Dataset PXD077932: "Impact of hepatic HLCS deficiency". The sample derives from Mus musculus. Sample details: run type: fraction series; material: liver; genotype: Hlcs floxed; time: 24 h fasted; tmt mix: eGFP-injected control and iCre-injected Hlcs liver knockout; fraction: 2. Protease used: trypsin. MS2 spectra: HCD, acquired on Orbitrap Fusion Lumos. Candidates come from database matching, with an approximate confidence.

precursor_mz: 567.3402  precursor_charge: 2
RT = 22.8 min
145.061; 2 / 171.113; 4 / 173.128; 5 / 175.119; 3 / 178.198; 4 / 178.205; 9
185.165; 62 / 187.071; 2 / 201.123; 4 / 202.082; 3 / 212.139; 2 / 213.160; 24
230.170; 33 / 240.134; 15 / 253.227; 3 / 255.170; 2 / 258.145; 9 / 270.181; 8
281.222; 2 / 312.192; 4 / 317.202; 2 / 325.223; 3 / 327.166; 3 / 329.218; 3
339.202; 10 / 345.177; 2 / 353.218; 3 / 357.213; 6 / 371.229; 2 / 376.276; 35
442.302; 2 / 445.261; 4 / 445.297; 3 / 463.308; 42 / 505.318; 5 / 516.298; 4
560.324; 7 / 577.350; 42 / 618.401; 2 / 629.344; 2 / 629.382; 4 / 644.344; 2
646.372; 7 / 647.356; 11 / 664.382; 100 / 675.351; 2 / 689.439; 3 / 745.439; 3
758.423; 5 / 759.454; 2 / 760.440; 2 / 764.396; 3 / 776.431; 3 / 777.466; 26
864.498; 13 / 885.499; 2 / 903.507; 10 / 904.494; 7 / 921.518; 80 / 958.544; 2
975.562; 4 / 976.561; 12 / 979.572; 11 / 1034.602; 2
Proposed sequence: VIGSLSNSK[TMT6plex]
Assignment confidence: almost certain, 99%
Alternatives: none found
PTMs: a TMT 6/10/11-plex tag on K9 | Chemical formula: C46[13C]4H89N12[15N]O16 | Calculated mass: 1132.6655 Da | Precursor mass error: +0.3 ppm | Cleavages seen: 8 of 8 | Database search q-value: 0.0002 | Organism: Mus musculus | Order taken from the database: none
Annotated peaks: 376.276 [y1], 463.308 [y2], 577.350 [y3], 664.382 [y4], 777.466 [y5], 864.498 [y6], 921.518 [y7], 1034.602 [y8], 213.160 [b2], 270.181 [b3], 357.213 [b4], 445.297 [y2-H2O], 560.324 [y3-NH3], 646.372 [y4-H2O], 647.356 [y4-NH3], 759.454 [y5-H2O], 760.440 [y5-NH3], 903.507 [y7-H2O], 904.494 [y7-NH3], 339.202 [b4-H2O], 185.165 [a2], 329.218 [a4], 145.061 [GS internal], 171.113 [IG internal], 173.128 [SL-CO internal], 201.123 [SL internal], 202.082 [SN internal], 240.134 [IGS-H2O internal], 258.145 [IGS internal], 345.177 [GSLS internal], 371.229 [IGSL internal], 230.170 [cleaved tag]